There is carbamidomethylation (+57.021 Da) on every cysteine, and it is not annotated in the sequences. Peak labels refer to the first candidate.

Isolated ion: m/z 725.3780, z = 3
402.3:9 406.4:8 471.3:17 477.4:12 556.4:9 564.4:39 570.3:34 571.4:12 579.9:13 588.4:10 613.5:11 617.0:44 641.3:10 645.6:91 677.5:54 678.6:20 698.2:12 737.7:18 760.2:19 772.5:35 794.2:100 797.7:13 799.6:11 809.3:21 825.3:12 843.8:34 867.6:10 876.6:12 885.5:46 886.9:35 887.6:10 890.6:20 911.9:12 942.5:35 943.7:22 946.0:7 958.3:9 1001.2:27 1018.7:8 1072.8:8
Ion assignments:
406.4	y3
477.4	y4
564.4	y5
677.5	y6
890.6	y8
1018.7	y9
617.0	y11²⁺
645.6	y12²⁺
737.7	y14²⁺
794.2	y15²⁺
843.8	y16²⁺
886.9	y17²⁺
1001.2	y19²⁺
402.3	b3
588.4	b5
772.5	b7
942.5	b9
471.3	b4-H2O
867.6	b8-H2O
678.6	y6+i
Suggested sequence: (+42.01)-MDLSVIAIGDVQNVLSAMQK, confident
Precursor error: -0.0 ppm
Explained intensity: 68%
Bonds covered: 14 of 19
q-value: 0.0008
Protein's organism: Gallus gallus
Residues the ladder does not order: D2-L3, D10-V11, N13-V14, M18-K20

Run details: The sample was prepared from Gallus gallus. The study uses SILAC-based quantitative proteomics to characterise the protein composition of the mitotic chromosome scaffold in chicken cells. Heavy-labelled (Arg10/Lys8) and light samples are mixed and measured together, so each run holds several conditions. The digest was prepared with trypsin. Note that the instrument was LTQ Orbitrap Velos. The fragment scans are low resolution (about ±0.5 m/z).